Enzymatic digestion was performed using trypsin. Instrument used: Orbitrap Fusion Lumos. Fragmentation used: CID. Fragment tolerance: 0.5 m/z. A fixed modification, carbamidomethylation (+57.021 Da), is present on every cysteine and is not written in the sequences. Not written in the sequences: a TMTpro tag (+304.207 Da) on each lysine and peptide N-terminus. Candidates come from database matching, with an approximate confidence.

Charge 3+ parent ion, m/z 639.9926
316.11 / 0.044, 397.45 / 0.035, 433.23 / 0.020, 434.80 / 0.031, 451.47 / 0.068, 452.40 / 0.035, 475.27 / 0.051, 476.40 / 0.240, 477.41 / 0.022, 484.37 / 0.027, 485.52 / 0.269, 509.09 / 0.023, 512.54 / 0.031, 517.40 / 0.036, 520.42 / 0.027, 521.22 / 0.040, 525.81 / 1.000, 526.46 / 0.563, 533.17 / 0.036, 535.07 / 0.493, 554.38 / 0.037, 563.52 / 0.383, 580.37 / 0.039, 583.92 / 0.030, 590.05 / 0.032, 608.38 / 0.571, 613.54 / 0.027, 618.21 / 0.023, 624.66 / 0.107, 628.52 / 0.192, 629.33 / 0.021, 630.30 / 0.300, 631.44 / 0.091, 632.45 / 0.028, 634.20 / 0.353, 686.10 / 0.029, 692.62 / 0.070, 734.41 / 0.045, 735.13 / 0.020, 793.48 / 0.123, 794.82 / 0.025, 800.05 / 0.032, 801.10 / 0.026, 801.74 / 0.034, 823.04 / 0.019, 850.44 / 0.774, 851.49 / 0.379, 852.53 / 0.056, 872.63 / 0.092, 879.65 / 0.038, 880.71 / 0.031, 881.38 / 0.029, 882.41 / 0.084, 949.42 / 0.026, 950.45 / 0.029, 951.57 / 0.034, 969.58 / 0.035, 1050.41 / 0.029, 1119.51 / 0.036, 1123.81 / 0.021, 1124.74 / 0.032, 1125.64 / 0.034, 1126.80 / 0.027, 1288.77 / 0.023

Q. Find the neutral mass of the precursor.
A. Neutral mass = 3 × (m/z − 1.00728) = 1916.956 Da.

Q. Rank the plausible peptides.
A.
1) QFCQTVGYPCVVR | 0.99

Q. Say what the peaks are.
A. {"525.81": "y9^2", "850.44": "y7", "535.07": "b6^2", "563.52": "b7^2", "851.49": "y7 13C", "634.20": "parent-18^3", "630.30": "y5", "485.52": "b5^2", "793.48": "y6", "872.63": "b12^2", "631.44": "y5 13C", "475.27": "y8^2", "580.37": "b2", "533.17": "y4", "397.45": "y6^2", "969.58": "b5", "951.57": "b5-18", "1125.64": "b7", "590.05": "y10^2", "1126.80": "b7 13C", "949.42": "y8", "1288.77": "b8", "433.23": "b1"}

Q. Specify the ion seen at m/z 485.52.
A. It is b5^2 at m/z 485.52: the first 5 residues (QFCQT), charge 2+.